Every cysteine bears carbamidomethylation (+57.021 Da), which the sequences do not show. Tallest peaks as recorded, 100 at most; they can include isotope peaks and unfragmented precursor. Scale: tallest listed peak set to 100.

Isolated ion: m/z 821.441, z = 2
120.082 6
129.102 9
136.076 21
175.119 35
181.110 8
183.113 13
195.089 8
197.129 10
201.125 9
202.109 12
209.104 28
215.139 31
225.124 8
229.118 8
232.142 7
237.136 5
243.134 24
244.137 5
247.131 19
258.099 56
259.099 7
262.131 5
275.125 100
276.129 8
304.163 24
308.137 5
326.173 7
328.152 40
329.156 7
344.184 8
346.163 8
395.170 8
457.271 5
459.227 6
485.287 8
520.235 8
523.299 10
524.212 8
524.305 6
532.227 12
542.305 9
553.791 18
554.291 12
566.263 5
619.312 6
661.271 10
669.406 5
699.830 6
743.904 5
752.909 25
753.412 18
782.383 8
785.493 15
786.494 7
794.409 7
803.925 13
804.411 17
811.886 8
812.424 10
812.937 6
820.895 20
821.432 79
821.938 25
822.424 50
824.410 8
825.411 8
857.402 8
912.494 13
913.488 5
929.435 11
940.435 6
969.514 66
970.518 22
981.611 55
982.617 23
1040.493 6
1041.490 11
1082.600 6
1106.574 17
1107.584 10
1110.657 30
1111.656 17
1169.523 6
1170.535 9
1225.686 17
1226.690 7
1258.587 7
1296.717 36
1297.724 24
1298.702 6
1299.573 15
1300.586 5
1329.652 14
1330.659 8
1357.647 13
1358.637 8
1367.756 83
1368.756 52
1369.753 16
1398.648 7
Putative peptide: HHAADEPVPLTLSVR [almost certain]
Modifications: none; Molecular formula: C72H116N22O22; Calculated monoisotopic mass: 1640.8635 Da; Share of listed intensity explained: 48%; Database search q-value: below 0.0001; From protein: Phenylacetate-CoA oxygenase subunit PaaJ (paaJ, A0ABY6IIL8); Residues: 105-119; Species: Streptomyces peucetius; Stretches of unproven order: P7-V8, P9-V14
Marked peaks:
175.12: y1
181.11: int(HA-CO)
183.11: int(LS-H2O)
197.13: int(PV)
201.13: int(LS)
209.10: int(HA)
215.14: int(LT)
247.13: a2
275.13: b2
276.13: b2 iso1
326.17: int(EPV)
328.15: b3-H2O
329.16: b3-H2O iso1
346.16: b3
395.17: int(HAAD)
532.23: b5
661.27: b6
743.90: y14-H2O++
752.91: y14++
753.41: y14++ iso1
785.49: y7
786.49: y7 iso1
812.94: precursor-NH3++
857.40: b8
981.61: y9
982.62: y9 iso1
1110.66: y10
1111.66: y10 iso1
1225.69: y11
1226.69: y11 iso1
1296.72: y12
1297.72: y12 iso1
1367.76: y13
1368.76: y13 iso1
1369.75: y13 iso2
Likely co-fragmented peptide: IDDDGRGSLPMTVHGGGALEGGPVR, 3+, precursor 821.74. Ions: b2 229.12, y5 485.29, y10 912.49, b9 929.44, y11 969.51, y12 1106.57, b13 1357.65

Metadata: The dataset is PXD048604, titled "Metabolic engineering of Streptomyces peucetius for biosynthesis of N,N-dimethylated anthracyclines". Sample: Streptomyces peucetius subsp. caesius. Digest: trypsin. Instrument and fragmentation method: Q Exactive HF, HCD.